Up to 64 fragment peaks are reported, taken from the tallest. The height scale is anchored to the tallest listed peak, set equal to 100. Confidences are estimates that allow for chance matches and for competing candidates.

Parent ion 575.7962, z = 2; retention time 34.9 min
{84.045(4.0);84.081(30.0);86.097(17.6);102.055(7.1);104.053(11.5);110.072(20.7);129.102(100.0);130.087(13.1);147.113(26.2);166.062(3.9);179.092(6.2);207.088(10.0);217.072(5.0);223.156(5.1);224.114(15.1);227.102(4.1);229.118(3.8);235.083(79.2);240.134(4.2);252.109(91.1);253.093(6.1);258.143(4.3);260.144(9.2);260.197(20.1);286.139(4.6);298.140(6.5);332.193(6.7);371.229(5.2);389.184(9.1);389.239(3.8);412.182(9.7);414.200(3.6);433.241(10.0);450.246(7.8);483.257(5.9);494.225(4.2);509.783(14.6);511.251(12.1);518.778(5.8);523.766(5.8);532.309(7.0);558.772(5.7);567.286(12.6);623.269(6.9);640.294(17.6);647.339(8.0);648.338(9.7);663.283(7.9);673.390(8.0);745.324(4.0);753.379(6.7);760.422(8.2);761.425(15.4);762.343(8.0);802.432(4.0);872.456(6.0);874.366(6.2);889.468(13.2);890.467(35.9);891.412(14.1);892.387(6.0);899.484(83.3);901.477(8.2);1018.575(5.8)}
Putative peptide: NHPEANVEIK
Est. probability: 99%
PTMs: none; Molecular formula: C49H79N15O17; Theoretical neutral mass: 1149.5778 Da; Error: +0.0 ppm; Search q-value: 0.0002; Organism: Segatella baroniae; Neutral mass: 1149.578 Da; Order not fixed by the main ion series: A5-N6
Assignments: 147.113 (y1 +K), 260.197 (y2 +I), 389.239 (y3 +E), 673.390 (y6 +ANV), 802.432 (y7 +E), 899.484 (y8 +P), 450.246 (y8^2+), 518.778 (y9^2+ +H), 252.109 (b2 +NH), 663.283 (b6), 129.102 (y1-H2O), 130.087 (y1-NH3), 371.229 (y3-H2O), 235.083 (b2-NH3), 745.324 (b7-NH3), 874.366 (b8-NH3), 494.225 (b9-NH3^2+), 224.114 (a2), 567.286 (precursor-NH3^2+), 227.102 (int. PE), 229.118 (int. VE), 298.140 (int. PEA), 412.182 (int. PEAN), 414.200 (int. EANV), 511.251 (int. PEANV), 640.294 (int. PEANVE), 84.045 (immonium E-H2O), 84.081 (immonium K-NH3), 86.097 (immonium L/I), 102.055 (immonium E), 110.072 (immonium H)
Further peaks fit a co-eluting peptide: MKEIDVTGQK, charge 2, m/z 574.80; its peaks: 260.144 (b2), 332.193 (y3), 389.184 (b3), 433.241 (y4), 532.309 (y5), 647.339 (y6), 760.422 (y7), 889.468 (y8)

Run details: The biological material was derived from Segatella baroniae B14. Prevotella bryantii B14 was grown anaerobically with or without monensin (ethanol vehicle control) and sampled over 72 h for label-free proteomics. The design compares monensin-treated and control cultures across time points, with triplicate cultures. Recorded for this sample: strain: B14; material: cells; medium: M2-B. The enzyme used for digestion was trypsin. Instrument used: Q Exactive HF. Fragmentation used: HCD.